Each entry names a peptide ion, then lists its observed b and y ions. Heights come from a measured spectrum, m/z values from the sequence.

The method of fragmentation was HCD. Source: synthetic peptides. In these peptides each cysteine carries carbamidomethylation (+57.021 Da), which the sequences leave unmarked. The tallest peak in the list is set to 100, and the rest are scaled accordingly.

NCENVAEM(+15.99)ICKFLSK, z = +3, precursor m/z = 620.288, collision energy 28
    [147.113, 9] (y1)
    [234.145, 15] (y2)
    [275.081, 42] (b2)
    [347.229, 5] (y3)
    [391.715, 3] (y6++)
    [404.123, 10] (b3)
    [494.297, 6] (y4)
    [518.166, 4] (b4)
    [521.775, 9] (y8++)
    [586.296, 15] (y9++)
    [617.235, 6] (b5)
    [621.815, 68] (y10++)
    [671.349, 28] (y11++)
    [688.272, 1] (b6)
    [728.370, 79] (y12++)
    [782.423, 10] (y6)
    [792.892, 100] (y13++)
    [872.907, 21] (y14++)
    [895.507, 6] (y7)
    [1042.542, 4] (y8)
    [1171.585, 3] (y9)
    [1242.622, 5] (y10)

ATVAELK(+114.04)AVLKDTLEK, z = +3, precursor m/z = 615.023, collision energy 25
    [147.113, 3] (y1)
    [173.092, 13] (b2)
    [272.160, 4] (b3)
    [343.198, 4] (b4)
    [472.240, 2] (b5)
    [490.287, 2] (y4)
    [508.803, 2] (y9++)
    [585.324, 1] (b6)
    [605.314, 10] (y5)
    [629.872, 10] (y10++)
    [686.414, 21] (y11++)
    [733.409, 2] (y6)
    [750.935, 38] (y12++)
    [786.454, 100] (y13++)
    [827.462, 1] (b7)
    [835.988, 74] (y14++)
    [846.493, 2] (y7)
    [886.512, 6] (y15++)
    [1016.599, 2] (y9)

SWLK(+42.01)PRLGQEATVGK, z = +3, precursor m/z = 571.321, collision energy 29
    [147.113, 6] (y1)
    [204.134, 11] (y2)
    [274.119, 37] (b2)
    [303.203, 4] (y3)
    [387.203, 5] (b3)
    [404.250, 3] (y4)
    [557.308, 2] (b4)
    [578.328, 49] (y11++)
    [654.361, 1] (b5)
    [663.380, 36] (y12++)
    [719.922, 100] (y13++)
    [812.962, 1] (y14++)
    [1155.648, 1] (y11)

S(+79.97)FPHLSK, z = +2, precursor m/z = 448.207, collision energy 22
    [147.113, 8] (y1)
    [234.145, 10] (y2)
    [291.174, 44] (y5++)
    [315.074, 7] (b2)
    [347.229, 9] (y3)
    [364.708, 12] (y6++)
    [412.127, 1] (b3)
    [484.288, 19] (y4)
    [549.186, 1] (b4)
    [581.341, 100] (y5)
    [662.270, 2] (b5)
    [728.409, 3] (y6)
    [749.302, 2] (b6)

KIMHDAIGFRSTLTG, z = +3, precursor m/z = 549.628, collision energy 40
    [177.087, 100] (y2)
    [242.186, 9] (b2)
    [255.646, 14] (b4++)
    [313.160, 63] (b5++)
    [348.679, 21] (b6++)
    [373.227, 13] (b3)
    [391.219, 9] (y4)
    [405.221, 3] (b7++)
    [510.286, 21] (b4)
    [585.316, 4] (b10++)
    [625.313, 14] (b5)
    [628.832, 12] (b11++)
    [634.352, 36] (y6)
    [637.828, 3] (y12++)
    [679.356, 32] (b12++)
    [696.350, 24] (b6)
    [735.898, 7] (b13++)
    [781.420, 13] (y7)
    [809.434, 3] (b7)
    [838.442, 67] (y8)
    [951.526, 17] (y9)
    [1022.563, 11] (y10)
    [1137.590, 5] (y11)

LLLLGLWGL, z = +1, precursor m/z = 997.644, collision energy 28
    [227.175, 32] (b2)
    [340.259, 38] (b3)
    [375.203, 34] (y3)
    [453.344, 6] (b4)
    [510.365, 100] (b5)
    [623.449, 43] (b6)
    [658.392, 12] (y6)
    [809.528, 34] (b7)
    [866.550, 20] (b8)

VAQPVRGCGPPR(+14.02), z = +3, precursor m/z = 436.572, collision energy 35
    [171.113, 11] (b2)
    [189.135, 12] (y1)
    [286.187, 4] (y2)
    [299.171, 2] (b3)
    [383.240, 5] (y3)
    [407.211, 8] (y7++)
    [440.262, 9] (y4)
    [456.745, 9] (y8++)
    [505.272, 100] (y9++)
    [560.290, 8] (b11++)
    [569.301, 21] (y10++)
    [600.292, 2] (y5)
    [604.819, 36] (y11++)
    [657.314, 14] (y6)

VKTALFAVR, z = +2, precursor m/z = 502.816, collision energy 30
    [175.119, 6] (y1)
    [228.171, 28] (b2)
    [274.187, 1] (y2)
    [329.218, 5] (b3)
    [345.224, 4] (y3)
    [400.255, 2] (b4)
    [453.282, 28] (y8++)
    [492.293, 13] (y4)
    [513.340, 1] (b5)
    [605.377, 12] (y5)
    [676.414, 24] (y6)
    [777.462, 100] (y7)
    [905.557, 2] (y8)

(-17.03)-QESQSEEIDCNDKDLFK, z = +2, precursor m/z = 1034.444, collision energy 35
    [147.113, 60] (y1)
    [241.082, 66] (b2)
    [294.181, 84] (y2)
    [328.114, 78] (b3)
    [407.265, 37] (y3)
    [456.173, 100] (b4)
    [520.247, 5] (y8++)
    [522.292, 52] (y4)
    [543.205, 71] (b5)
    [577.761, 7] (y9++)
    [634.303, 5] (y10++)
    [650.387, 61] (y5)
    [672.247, 10] (b6)
    [698.824, 5] (y11++)
    [763.346, 4] (y12++)
    [765.414, 21] (y6)
    [801.290, 16] (b7)
    [806.862, 12] (y13++)
    [879.457, 20] (y7)
    [914.407, 3] (y15++)
    [1039.488, 54] (y8)
    [1154.515, 89] (y9)
    [1267.599, 42] (y10)
    [1396.641, 34] (y11)
    [1525.684, 16] (y12)
    [1612.716, 19] (y13)
    [1661.623, 15] (b14)
    [1774.707, 3] (b15)

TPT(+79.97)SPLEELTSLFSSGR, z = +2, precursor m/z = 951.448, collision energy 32
    [175.119, 8] (y1)
    [199.108, 4] (b2)
    [319.172, 6] (y3)
    [406.204, 19] (y4)
    [553.273, 19] (y5)
    [666.357, 9] (y6)
    [718.375, 23] (y13++)
    [753.389, 28] (y7)
    [761.891, 9] (y14++)
    [854.437, 55] (y8)
    [967.521, 34] (y9)
    [1096.563, 43] (y10)
    [1225.606, 46] (y11)
    [1338.690, 15] (y12)
    [1435.743, 100] (y13)
    [1522.775, 46] (y14)